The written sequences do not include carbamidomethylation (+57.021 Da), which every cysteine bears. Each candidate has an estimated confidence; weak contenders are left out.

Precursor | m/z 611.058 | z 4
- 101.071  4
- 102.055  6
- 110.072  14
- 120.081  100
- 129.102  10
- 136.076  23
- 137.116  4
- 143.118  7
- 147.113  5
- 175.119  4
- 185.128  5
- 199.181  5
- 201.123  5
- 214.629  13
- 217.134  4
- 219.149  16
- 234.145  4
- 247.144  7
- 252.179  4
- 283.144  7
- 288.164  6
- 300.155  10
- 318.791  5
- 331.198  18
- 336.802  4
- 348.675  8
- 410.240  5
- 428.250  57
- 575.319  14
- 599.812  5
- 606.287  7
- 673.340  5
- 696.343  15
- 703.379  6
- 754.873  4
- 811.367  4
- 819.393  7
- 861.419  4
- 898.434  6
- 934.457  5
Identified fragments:
- 147.113: y1+
- 234.145: y2+
- 331.198: y3+
- 428.250: y4+
- 214.629: y4++
- 575.319: y5+
- 288.164: y5++
- 703.379: y7+
- 247.144: b2+
- 599.812: b10++
- 673.340: b11++
- 754.873: b12++
- 819.393: b13++
- 898.434: b15++
- 129.102: y1-H2O+
- 410.240: y4-H2O+
- 219.149: a2+
- 201.123: internal LS
- 102.055: imm. E
- 110.072: imm. H
- 120.081: imm. F
- 136.076: imm. Y
ID: FVEKEDLLSHFYETGAFPPSK
Assignment confidence: secure, 99%
Other contenders: none
Elemental formula: C115H165N25O34; Theoretical neutral mass: 2440.1951 Da; Matched intensity: 76%; From protein: Acyl-CoA:lysophosphatidylglycerol acyltransferase 1 (LPGAT1, Q92604); Protein positions: 307-327; Stretches of unproven order: F1-V2, E3-H10

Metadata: The sample was taken from Homo sapiens. The protease used was trypsin. How were the ions fragmented? By HCD.